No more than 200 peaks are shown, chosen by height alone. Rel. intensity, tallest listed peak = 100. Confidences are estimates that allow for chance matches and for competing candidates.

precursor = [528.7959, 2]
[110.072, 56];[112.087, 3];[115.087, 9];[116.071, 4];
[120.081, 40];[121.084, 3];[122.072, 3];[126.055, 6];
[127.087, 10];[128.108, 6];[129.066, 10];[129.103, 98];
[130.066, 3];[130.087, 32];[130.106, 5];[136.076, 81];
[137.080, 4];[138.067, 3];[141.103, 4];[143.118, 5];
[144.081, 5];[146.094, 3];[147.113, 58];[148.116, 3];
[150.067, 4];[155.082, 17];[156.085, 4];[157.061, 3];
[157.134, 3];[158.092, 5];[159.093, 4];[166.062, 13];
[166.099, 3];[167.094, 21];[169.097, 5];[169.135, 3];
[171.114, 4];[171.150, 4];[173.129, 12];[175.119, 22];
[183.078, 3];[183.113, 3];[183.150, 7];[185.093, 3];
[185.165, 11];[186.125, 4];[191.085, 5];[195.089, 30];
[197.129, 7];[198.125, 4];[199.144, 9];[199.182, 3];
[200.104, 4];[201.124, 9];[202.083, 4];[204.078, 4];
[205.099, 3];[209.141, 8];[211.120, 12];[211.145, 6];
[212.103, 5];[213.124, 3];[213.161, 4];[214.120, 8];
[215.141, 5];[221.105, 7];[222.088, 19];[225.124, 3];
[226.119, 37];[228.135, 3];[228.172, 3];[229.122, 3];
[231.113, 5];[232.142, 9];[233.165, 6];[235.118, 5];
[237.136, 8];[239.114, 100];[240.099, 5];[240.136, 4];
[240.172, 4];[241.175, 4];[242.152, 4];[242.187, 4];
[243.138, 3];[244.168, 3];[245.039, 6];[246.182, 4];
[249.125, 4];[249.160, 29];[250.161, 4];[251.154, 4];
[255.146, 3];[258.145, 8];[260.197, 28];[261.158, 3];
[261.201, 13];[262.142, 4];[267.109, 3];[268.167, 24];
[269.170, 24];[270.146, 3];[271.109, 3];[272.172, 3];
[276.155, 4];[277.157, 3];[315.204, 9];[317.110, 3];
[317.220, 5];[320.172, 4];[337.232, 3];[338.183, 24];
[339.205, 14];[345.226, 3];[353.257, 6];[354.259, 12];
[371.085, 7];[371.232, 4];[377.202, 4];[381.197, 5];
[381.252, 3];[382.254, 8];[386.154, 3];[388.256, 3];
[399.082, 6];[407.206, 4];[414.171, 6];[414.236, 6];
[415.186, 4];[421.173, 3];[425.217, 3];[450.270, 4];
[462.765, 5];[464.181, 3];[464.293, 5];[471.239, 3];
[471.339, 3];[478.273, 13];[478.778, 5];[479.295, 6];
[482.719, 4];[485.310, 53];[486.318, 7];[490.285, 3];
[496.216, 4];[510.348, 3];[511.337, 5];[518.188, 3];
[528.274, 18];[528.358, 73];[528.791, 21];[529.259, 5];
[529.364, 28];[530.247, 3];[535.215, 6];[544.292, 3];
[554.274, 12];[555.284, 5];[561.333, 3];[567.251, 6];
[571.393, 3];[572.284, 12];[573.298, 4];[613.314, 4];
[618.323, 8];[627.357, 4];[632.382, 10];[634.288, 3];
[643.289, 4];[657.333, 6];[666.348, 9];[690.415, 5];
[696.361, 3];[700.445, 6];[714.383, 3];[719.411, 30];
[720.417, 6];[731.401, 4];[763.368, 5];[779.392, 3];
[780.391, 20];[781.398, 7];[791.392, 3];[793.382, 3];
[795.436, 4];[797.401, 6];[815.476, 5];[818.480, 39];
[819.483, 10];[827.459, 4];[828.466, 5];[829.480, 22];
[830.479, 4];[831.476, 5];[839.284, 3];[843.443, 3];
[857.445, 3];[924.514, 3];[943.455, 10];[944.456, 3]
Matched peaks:
ion	m/z
y1+	147.113
y2+	260.197
y3+	388.256
y4+	485.310
y5+	632.382
y6+	719.411
y7+	818.480
y8++	478.273
b2+	239.114
b3+	338.183
b4+	425.217
b5+	572.284
b7+	797.401
y1-H2O+	129.103
y1-NH3+	130.087
y2-H2O+	242.187
y3-NH3+	371.232
b2-H2O+	221.105
b3-H2O+	320.172
b4-H2O+	407.206
b5-H2O+	554.274
b7-H2O+	779.392
a2+	211.120
a5+	544.292
int PQL	339.205
int HVSF	471.239
imm H	110.072
imm F	120.081
imm F M+1	121.084
y1-H2O+ M+1	130.106
y1+ M+1	148.116
y8++ M+1	478.778
y6+ M+1	720.417
y7+ M+1	819.483
Possible identities:
1. THVSFPQLK (99%)
Modified residues: none | Elemental formula: C49H77N13O13 | Theoretical neutral mass: 1055.5764 Da | Explained intensity: 37% | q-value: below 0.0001 | Taxon: Bombyx mori | Order taken from the database: none

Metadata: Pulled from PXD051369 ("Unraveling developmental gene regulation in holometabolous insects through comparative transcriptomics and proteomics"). The origin of the sample is Bombyx mori. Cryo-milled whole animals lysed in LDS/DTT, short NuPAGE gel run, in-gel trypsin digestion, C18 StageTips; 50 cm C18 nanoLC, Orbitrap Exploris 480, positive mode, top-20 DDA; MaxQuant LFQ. Conditions of this sample: material: whole animal; time: pupa, day 3 post-pupation; stage: pupa. Cleavage enzyme: trypsin. Instrument and fragmentation method: Orbitrap Exploris 480, HCD.